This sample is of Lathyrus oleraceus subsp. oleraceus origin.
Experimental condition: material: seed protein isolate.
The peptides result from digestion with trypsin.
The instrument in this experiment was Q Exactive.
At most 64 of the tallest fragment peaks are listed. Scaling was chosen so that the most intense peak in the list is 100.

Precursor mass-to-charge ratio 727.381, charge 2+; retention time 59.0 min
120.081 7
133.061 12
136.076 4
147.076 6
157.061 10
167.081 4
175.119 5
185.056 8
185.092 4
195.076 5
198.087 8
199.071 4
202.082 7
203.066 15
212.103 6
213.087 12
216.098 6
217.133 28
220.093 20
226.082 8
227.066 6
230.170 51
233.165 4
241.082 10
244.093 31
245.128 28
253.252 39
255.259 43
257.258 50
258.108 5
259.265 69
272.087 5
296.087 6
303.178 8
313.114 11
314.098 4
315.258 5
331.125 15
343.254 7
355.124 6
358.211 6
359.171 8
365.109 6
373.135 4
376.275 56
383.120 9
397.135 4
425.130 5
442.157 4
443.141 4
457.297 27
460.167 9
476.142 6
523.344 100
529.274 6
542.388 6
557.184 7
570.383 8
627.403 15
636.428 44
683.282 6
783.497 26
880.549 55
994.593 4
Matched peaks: y1 376.275, y2 523.344, y3 636.428, y4 783.497, y5 880.549, y6 994.593, b2 203.066, b3 331.125, b4 460.167, b2-H2O 185.056, b3-H2O 313.114, b3-NH3 314.098, b4-H2O 442.157, b4-NH3 443.141, b5-NH3 557.184, int. DQE-H2O 355.124, int. PFI 358.211, int. NPF 359.171, int. DQE 373.135, Imm-F 120.081, intact tag 230.170
Rank 1: SDQENPFIFK[TMT6plex]
Match probability: 0.99
Alternative assignments: none found
Modified residues: a TMT 6/10/11-plex tag on K10; Molecular formula: C64[13C]4H101N14[15N]O20; Calculated mass: 1452.7452 Da; Backbone bonds with an ion: 8 of 9; Neutral mass: 1452.747 Da; Residues the ladder does not order: S1-D2